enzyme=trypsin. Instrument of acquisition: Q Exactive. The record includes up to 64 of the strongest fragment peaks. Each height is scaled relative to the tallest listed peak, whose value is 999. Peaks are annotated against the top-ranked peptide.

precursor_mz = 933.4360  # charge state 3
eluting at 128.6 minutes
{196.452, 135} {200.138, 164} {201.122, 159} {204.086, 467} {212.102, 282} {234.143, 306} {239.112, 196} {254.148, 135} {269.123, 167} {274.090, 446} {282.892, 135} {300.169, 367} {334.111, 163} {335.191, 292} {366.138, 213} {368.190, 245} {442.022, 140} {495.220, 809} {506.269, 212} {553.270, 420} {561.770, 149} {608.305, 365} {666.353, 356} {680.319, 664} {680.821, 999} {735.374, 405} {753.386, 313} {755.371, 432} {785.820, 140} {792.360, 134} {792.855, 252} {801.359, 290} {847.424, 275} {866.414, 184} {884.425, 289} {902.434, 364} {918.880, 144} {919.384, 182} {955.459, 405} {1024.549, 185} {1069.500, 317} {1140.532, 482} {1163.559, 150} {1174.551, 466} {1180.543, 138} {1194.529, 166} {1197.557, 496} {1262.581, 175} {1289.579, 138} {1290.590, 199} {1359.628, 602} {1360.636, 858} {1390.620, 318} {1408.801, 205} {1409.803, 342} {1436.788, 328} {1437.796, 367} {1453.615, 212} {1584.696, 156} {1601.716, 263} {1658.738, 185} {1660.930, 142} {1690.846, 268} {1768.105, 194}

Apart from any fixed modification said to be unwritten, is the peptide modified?
Reportable modification: yes; deamidation on N17 and carbamidomethylation on C24.

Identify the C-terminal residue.
Lysine, symbol K.

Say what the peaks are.
234.143 [y2]; 335.191 [y3]; 495.220 [y4]; 608.305 [y5]; 755.371 [y6]; 902.434 [y7]; 1174.551 [y10]; 1289.579 [y11]; 1390.620 [y12]; 1601.716 [y14]; 801.359 [y14++]; 1658.738 [y15]; 239.112 [b2]; 553.270 [b6]; 666.353 [b7]; 753.386 [b8]; 884.425 [b9]; 955.459 [b10]; 1069.500 [b11]; 1140.532 [b12]; 1197.557 [b13]; 1584.696 [y14-NH3]; 792.360 [y14-H2O++]; 792.855 [y14-NH3++]; 735.374 [b8-H2O]; 368.190 [b8-H2O++]; 866.414 [b9-H2O]; 561.770 [b12-H2O++]; 1180.543 [b13-NH3]; 201.122 [internal-LS]; 212.102 [internal-PN]; 269.123 [internal-GPN]; 1290.590 [y11 iso1]

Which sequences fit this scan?
HTGSGILSMANAGPNTN(+0.98)GSQFFIC(+57.02)TSK
Confidence: high, 99%
Lower-ranked matches: none close

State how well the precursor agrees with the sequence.
The mass error is +2.2 ppm, as the calculated m/z is 933.4339.